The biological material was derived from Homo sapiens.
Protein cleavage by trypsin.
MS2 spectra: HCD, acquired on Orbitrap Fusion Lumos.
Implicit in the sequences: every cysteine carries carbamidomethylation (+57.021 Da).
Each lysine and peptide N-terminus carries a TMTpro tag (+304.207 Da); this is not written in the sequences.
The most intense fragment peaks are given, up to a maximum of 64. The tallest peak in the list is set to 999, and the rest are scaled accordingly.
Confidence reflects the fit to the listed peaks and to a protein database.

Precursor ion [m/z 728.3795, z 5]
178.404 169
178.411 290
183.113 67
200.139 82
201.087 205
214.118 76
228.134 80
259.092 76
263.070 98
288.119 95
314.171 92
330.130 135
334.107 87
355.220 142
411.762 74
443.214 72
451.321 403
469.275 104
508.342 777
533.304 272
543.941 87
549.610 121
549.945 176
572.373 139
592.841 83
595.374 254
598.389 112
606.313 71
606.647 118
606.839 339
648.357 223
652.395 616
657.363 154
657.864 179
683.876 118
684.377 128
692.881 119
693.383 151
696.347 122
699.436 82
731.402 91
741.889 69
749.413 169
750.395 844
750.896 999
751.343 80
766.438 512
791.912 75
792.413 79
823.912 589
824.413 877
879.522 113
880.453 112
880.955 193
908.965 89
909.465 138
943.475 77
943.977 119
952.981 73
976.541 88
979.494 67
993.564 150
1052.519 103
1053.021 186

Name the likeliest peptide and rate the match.
PVAHIDQFTADM(+15.99)LGSAELAEEVNLNGSGK
Confidence in the match: 99%

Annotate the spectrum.
b11^2 iso1	750.896
b12^2 iso1	824.413
b11^2	750.395
y2	508.342
y4	652.395
b12^2	823.912
y5	766.438
y1	451.321
b8^2	606.839
b7^2	533.304
y3	595.374
b9-18^2	648.357
internal AE	201.087
b13^2 iso1	880.955
b17^2 iso1	1053.021
b9^2 iso1	657.864
y5-17	749.413
b9^2	657.363
b10^2 iso1	693.383
y7	993.564
b4^2	355.220
b3	572.373
b14^2 iso1	909.465
internal AEE	330.130
b10-18^2 iso1	684.377
b15-18^2 iso1	943.977
b10^2	692.881
b10-18^2	683.876
y6	879.522
b13^2	880.453
b6^2	469.275
b17^2	1052.519
internal DM(+15.99)	263.070
internal TAD	288.119
internal AEL	314.171
b14^2	908.965
y7-17	976.541
internal ADM(+15.99)	334.107
internal NL-28	200.139
internal NL	228.134
b15-18^2	943.475
internal EE	259.092
internal VN	214.118
b5^2	411.762
internal ELAE	443.214
b16-17^2	979.494